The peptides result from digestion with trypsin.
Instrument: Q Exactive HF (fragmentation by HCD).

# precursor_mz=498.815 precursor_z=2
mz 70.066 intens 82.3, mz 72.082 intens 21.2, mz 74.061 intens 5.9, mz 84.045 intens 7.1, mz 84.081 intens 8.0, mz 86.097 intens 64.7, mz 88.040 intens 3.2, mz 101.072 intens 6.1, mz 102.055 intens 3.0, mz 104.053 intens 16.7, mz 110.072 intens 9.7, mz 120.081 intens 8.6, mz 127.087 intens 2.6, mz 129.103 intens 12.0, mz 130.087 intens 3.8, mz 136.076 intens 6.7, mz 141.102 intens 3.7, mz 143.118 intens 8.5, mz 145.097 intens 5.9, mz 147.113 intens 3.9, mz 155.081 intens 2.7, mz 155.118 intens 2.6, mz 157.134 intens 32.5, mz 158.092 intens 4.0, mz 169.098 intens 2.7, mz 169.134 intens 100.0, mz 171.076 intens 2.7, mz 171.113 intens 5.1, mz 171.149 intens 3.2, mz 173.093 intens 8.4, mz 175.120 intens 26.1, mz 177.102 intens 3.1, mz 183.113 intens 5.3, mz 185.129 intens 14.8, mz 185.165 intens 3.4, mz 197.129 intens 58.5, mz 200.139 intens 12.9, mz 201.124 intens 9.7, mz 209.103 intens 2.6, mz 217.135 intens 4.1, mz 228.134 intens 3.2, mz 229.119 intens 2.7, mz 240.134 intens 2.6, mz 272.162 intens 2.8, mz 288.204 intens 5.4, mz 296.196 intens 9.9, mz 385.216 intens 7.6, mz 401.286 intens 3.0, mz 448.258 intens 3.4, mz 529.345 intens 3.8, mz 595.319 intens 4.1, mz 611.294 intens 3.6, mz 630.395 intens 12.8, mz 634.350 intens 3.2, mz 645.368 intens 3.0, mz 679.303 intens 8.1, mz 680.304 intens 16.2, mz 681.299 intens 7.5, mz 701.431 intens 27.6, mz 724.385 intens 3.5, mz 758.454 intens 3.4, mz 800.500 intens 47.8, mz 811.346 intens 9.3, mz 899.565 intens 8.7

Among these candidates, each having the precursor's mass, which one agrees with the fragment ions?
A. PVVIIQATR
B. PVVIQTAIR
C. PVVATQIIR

C, peptide PVVATQIIR. Matched b and y ions: 6 for A, 7 for B and 10 for C.

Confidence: 0.99
Identified fragments: 175.120 (y1), 288.204 (y2), 401.286 (y3), 529.345 (y4), 630.395 (y5), 701.431 (y6), 800.500 (y7), 899.565 (y8), 197.129 (b2), 296.196 (b3), 158.092 (y1-NH3), 169.134 (a2), 143.118 (internal VA-CO), 145.097 (internal AT-CO), 155.081 (internal AT-H2O), 171.113 (internal VA), 173.093 (internal AT), 272.162 (internal VAT), 70.066 (imm. P), 72.082 (imm. V), 74.061 (imm. T), 84.045 (imm. Q-NH3), 86.097 (imm. L/I), 101.072 (imm. Q)